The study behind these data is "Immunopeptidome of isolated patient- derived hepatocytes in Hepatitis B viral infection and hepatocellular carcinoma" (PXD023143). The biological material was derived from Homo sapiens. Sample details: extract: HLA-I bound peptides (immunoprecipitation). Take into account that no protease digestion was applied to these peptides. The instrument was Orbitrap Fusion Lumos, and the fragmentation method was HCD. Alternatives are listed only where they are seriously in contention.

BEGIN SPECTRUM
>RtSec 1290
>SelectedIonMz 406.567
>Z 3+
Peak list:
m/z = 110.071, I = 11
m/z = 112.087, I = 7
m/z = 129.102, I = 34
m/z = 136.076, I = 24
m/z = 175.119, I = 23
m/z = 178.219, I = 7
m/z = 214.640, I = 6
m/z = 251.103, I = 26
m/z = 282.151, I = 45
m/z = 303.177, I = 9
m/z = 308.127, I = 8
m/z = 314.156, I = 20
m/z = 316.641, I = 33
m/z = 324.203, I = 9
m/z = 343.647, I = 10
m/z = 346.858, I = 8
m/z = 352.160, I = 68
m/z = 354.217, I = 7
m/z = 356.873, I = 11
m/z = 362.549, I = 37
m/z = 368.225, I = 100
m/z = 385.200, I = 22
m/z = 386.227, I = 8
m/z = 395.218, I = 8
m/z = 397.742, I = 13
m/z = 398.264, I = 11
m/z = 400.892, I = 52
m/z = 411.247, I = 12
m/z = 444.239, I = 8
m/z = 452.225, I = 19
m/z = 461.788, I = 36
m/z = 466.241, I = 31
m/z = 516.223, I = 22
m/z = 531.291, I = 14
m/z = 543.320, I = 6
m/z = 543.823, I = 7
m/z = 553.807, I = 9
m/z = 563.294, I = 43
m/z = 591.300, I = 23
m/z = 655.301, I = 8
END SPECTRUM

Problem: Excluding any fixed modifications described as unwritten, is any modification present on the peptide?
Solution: No, none.

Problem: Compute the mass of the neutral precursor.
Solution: Mass (neutral) 1216.679 Da, computed as (m/z − 1.00728) × 3.

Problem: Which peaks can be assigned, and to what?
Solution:
- y_1 +R, 175.119
- y_3++ +PR, 214.640
- y_8+++, 368.225
- b_4, 563.294
- b_4++, 282.151
- b_7++ +NLP, 444.239
- y_3-NH3, 411.247
- y_6-NH3++, 397.742
- y_7-NH3++, 461.788
- y_8-NH3++, 543.320
- a_2, 251.103
- prec-NH3+++, 400.892
- R-NH3 immonium, 112.087
- Y immonium, 136.076
- y_8-NH3++ isotope, 543.823

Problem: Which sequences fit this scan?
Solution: DYKRNLPRR 90%